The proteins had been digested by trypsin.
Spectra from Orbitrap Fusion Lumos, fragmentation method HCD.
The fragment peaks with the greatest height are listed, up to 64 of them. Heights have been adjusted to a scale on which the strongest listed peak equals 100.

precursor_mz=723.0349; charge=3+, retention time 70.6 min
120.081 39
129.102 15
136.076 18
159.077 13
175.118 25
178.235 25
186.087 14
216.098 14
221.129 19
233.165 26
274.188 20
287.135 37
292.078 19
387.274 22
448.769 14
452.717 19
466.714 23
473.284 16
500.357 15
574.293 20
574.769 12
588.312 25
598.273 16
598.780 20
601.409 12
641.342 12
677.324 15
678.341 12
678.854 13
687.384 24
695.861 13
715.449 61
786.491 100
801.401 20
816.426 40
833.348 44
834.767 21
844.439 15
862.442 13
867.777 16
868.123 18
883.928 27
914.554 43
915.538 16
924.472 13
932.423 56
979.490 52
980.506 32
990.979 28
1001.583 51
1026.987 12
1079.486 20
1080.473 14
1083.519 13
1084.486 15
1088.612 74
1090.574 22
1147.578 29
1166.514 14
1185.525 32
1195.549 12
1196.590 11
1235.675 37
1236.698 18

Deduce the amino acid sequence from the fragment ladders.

The precursor at m/z 723.0349, charge 3+, has a neutral mass of 2166.083 Da.

y fragments, read from the C-terminus, starting with one water and one proton (19.018):
y1 175.118: +156.100 = R
y2 274.188: +99.070 = V
y3 387.274: +113.086 = L/I
y4 500.357: +113.083 = L/I
y5 601.409: +101.052 = T
y6 715.449: +114.040 = N
y7 786.491: +71.042 = A
y8 914.554: +128.063 = Q
y9 1001.583: +87.029 = S
y10 1088.612: +87.029 = S
y11 1235.675: +147.063 = F
MH+ exceeds the last y ion by 931.42, corresponding to a gap (residues unknown)

From the N-terminus, the b series, with one proton (1.007) as its origin:
b2 292.078: +291.071 = possibly C(+57.02) + M
b ion 833.348: +541.270 = a gap (residues unknown)
b ion 932.423: +99.075 = V
b ion 1079.486: +147.063 = F
b ion 1166.514: +87.028 = S

These steps get as far as <291.071><541.270>VFSSQANTLLVR, leaving the gaps open. L stands for leucine or isoleucine, which have the same mass.

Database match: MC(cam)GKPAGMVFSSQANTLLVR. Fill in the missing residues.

Gap 291.071 -> MC(cam) (291.071)
Gap 541.270 -> GKPAGM (541.268)
Calculated mass 2166.075 Da; observed 2166.083 Da.

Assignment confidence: confident
Interpreted peaks: Imm-F 120.081, y1 175.118, AN internal 186.087, SQ internal 216.098, y2 274.188, SQA internal 287.135, b2 292.078, y3 387.274, y8-H2O^2 448.769, b9^2 466.714, y4 500.357, y5 601.409, y6 715.449, y7 786.491, b8 833.348, y8 914.554, b9 932.423, y9 1001.583, b10 1079.486, y10 1088.612, b11 1166.514, y11 1235.675